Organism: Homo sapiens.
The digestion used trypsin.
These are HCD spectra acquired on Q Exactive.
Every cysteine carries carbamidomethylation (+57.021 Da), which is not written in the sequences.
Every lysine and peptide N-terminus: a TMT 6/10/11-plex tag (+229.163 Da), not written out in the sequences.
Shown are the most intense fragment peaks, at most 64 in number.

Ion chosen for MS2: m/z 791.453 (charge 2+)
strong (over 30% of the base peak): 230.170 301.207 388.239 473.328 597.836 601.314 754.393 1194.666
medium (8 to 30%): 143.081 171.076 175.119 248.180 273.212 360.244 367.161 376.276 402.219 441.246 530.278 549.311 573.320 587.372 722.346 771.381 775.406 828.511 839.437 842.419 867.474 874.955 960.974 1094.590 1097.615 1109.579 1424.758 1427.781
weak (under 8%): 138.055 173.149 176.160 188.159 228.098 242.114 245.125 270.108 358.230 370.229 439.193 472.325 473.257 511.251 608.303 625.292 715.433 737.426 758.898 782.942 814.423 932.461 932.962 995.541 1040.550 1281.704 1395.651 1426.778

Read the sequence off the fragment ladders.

Taking the precursor at m/z 791.453 with its charge of 2+, we get a neutral mass of 1580.891 Da.

y series (read from the C-terminus; start 19.018, water plus a proton):
y1 376.276: +357.258 = K(+229.16)
y2 473.328: +97.052 = P
y3 587.372: +114.044 = N
y4 715.433: +128.061 = Q
y5 828.511: +113.078 = L/I
y ion 1097.615: +269.104 = a gap, not read here
y ion 1194.666: +97.051 = P
y ion 1281.704: +87.038 = S
Final y -> MH+: 300.19 = A with the terminal +229.16

b fragments, read from the N-terminus, starting with one proton (1.007):
b1 301.207: +300.200 = A with the terminal +229.16
b2 388.239: +87.032 = S
b ion 754.393: +366.154 = a gap, not read here
b ion 867.474: +113.081 = L/I
b ion 995.541: +128.067 = Q
b ion 1109.579: +114.038 = N
From the end of the b ladder to the whole peptide (MH+, less water): 454.31 = possibly K(+229.16) + P (order not shown)

The steps fix ASP[269.104]LQNPK, where a mass stands for residues that they leave open. Each L may be isoleucine.

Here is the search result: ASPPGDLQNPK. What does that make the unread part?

269.104: PGD, 269.101 by calculation
Its calculated mass is 1580.893 Da, and the precursor gives 1580.891.

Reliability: high, 99%
Peak labels: 230.170 -> cleaved tag | 270.108 -> PGD internal | 273.212 -> a1 | 301.207 -> b1 | 360.244 -> a2 | 367.161 -> PPGD internal | 370.229 -> b2-H2O | 376.276 -> y1 | 388.239 -> b2 | 473.328 -> y2 | 511.251 -> PGDLQ internal | 549.311 -> y8^2 | 587.372 -> y3 | 597.836 -> y9^2 | 608.303 -> PPGDLQ internal | 625.292 -> PGDLQN internal | 715.433 -> y4 | 754.393 -> b6 | 782.942 -> parent-NH3^2 | 828.511 -> y5 | 867.474 -> b7 | 995.541 -> b8 | 1097.615 -> y8 | 1109.579 -> b9 | 1194.666 -> y9 | 1281.704 -> y10